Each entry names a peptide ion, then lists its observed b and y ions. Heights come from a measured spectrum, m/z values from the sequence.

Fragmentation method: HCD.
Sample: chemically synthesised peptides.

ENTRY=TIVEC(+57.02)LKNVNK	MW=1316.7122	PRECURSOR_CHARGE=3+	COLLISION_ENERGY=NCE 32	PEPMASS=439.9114
      m/e    height       Ion
-----------------------------
  147.113      36.5        y1
  215.139      51.1        b2
  261.156      39.3        y2
  301.685       1.1      y5++
  314.207       2.3        b3
  358.227       2.3      y6++
  360.224       9.9        y3
  438.242      59.9      y7++
  443.250       0.4        b4
  474.267      31.4        y4
  502.763      54.3      y8++
  552.298     100.0      y9++
  602.362      29.8        y5
  608.840       6.0     y10++
  715.446      21.8        y6
  844.460       3.6        b7
  875.477      41.0        y7
 1004.519      16.8        y8
 1103.588       1.0        y9

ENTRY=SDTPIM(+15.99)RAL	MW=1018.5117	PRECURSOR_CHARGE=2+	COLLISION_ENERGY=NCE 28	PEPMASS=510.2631
      m/e    height       Ion
-----------------------------
  132.102       2.4        y1
  203.066      29.5        b2
  203.139       1.1        y2
  304.114      16.5        b3
  310.183       1.7      y5++
  358.710     100.0      y6++
  401.167       0.5        b4
  409.234      36.8      y7++
  444.716       2.3      b8++
  506.276      17.8        y4
  619.360      15.5        y5
  661.286       0.4        b6
  716.412      85.2        y6
  817.460      10.9        y7
  888.424       1.7        b8
  932.487       0.6        y8

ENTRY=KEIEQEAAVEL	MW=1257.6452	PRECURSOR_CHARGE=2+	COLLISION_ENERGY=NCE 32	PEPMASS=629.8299
      m/e    height       Ion
-----------------------------
  132.102      22.2        y1
  258.145       2.4        b2
  261.145      13.6        y2
  360.213       4.1        y3
  371.229       3.2        b3
  379.190       8.8      b6++
  414.709      15.1      b7++
  450.227       5.5      b8++
  500.271       4.5        b4
  628.330       8.2        b5
  757.373      21.2        b6
  828.410      35.8        b7
  899.447     100.0        b8
  998.515      52.6        b9
 1127.558      13.1       b10

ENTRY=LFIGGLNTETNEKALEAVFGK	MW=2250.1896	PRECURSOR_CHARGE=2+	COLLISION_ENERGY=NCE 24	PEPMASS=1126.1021
      m/e    height       Ion
-----------------------------
  147.113       6.2        y1
  204.134      25.5        y2
  261.160      29.1        b2
  351.203     100.0        y3
  374.244       5.5        b3
  450.271      29.5        y4
  488.287      21.7        b5
  521.308      38.4        y5
  601.371      15.9        b6
  650.351      25.3        y6
  715.414      10.1        b7
  763.435      16.3        y7
  816.461      13.8        b8
  825.920       9.8     y15++
  834.472      14.2        y8
  865.952       3.7     b16++
  882.462       8.9     y16++
  901.470      15.2     b17++
  910.973      23.3     y17++
  939.484      74.4     y18++
  945.504      11.2        b9
  951.004      13.8     b18++
  962.567      12.3        y9
  996.026      79.8     y19++
 1024.539       6.5     b19++
 1046.552       4.6       b10
 1053.049       7.6     b20++
 1069.560      15.8     y20++
 1091.609       7.4       y10
 1205.652      13.8       y11
 1289.637      15.1       b12
 1306.700      27.3       y12
 1417.732      13.1       b13
 1435.743      14.6       y13
 1488.769      12.5       b14
 1536.790      23.3       y14
 1601.853      11.2       b15
 1650.833      25.4       y15
 1730.896      18.6       b16
 1801.933       7.4       b17
 1820.939       5.4       y17
 1877.960       8.8       y18
 1901.001      25.4       b18

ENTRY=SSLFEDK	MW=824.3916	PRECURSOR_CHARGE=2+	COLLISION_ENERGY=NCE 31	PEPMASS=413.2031
      m/e    height       Ion
-----------------------------
  147.113      64.6        y1
  175.071      32.4        b2
  262.140      48.3        y2
  326.171      12.3      y5++
  391.182      28.9        y3
  538.251     100.0        y4
  651.335      61.4        y5
  738.367      23.0        y6

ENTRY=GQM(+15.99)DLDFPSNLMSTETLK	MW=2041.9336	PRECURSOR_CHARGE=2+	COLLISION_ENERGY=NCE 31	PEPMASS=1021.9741
      m/e    height       Ion
-----------------------------
  147.113       2.5        y1
  186.087      11.6        b2
  260.197       2.4        y2
  333.123       7.8        b3
  361.245       6.1        y3
  448.150      10.2        b4
  490.287       3.2        y4
  561.234       7.0        b5
  591.335       7.6        y5
  610.813       1.9     y11++
  676.261       5.2        b6
  678.367      18.7        y6
  809.407      12.6        y7
  823.329       6.7        b7
  922.491       6.4        y8
 1036.534       5.1        y9
 1123.566       8.7       y10
 1220.619     100.0       y11
 1367.688      31.0       y12
 1482.714      24.9       y13
 1595.799       4.8       y14
 1710.825       4.5       y15

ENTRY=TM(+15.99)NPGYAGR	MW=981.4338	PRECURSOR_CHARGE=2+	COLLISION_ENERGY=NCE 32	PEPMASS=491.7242
      m/e    height       Ion
-----------------------------
  175.119      58.2        y1
  232.140      10.9        y2
  249.090      59.8        b2
  303.178      23.7        y3
  363.133      13.3        b3
  441.200      10.6      y8++
  466.241      27.6        y4
  523.262      27.4        y5
  620.315      98.9        y6
  734.358     100.0        y7

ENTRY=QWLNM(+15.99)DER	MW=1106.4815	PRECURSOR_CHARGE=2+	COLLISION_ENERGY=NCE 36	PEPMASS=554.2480
      m/e    height       Ion
-----------------------------
  175.119      23.5        y1
  304.162     100.0        y2
  315.145       5.5        b2
  340.637       1.1      y5++
  397.179       0.8      y6++
  419.188      12.5        y3
  428.229       2.2        b3
  566.224      14.1        y4
  680.267      42.8        y5
  793.351      28.7        y6
  804.334       3.4        b6
  979.430       5.2        y7

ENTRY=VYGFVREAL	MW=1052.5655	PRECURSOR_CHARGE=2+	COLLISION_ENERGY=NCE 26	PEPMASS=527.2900
      m/e    height       Ion
-----------------------------
  132.102       2.5        y1
  203.139       0.9        y2
  263.139      20.7        b2
  320.160       5.9        b3
  332.182       0.2        y3
  361.703       0.1      b6++
  367.713       0.4      y6++
  396.224       0.4      y7++
  426.224       0.6      b7++
  461.743       1.5      b8++
  467.229       1.6        b4
  477.756       8.0      y8++
  488.283       4.8        y4
  566.297       0.4        b5
  587.351      10.9        y5
  722.398       0.7        b6
  734.420       7.1        y6
  791.441     100.0        y7
  851.441       1.2        b7
  922.478       2.8        b8
  954.504      18.3        y8

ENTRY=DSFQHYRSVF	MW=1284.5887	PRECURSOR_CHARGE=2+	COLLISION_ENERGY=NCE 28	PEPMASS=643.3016
      m/e    height       Ion
-----------------------------
  166.086      16.9        y1
  203.066      10.1        b2
  265.155       3.6        y2
  350.135       9.4        b3
  404.709      25.8      y6++
  467.712      26.3      b7++
  468.738       8.6      y7++
  478.193       6.2        b4
  508.288      33.3        y4
  511.228      63.9      b8++
  542.272      25.4      y8++
  560.762      57.5      b9++
  585.788      45.6      y9++
  615.252      17.6        b5
  671.351      69.0        y5
  778.315       7.4        b6
  808.410     100.0        y6
  934.417       3.9        b7
  936.469      32.4        y7
 1021.449       6.3        b8
 1083.537       6.5        y8
 1120.517       3.9        b9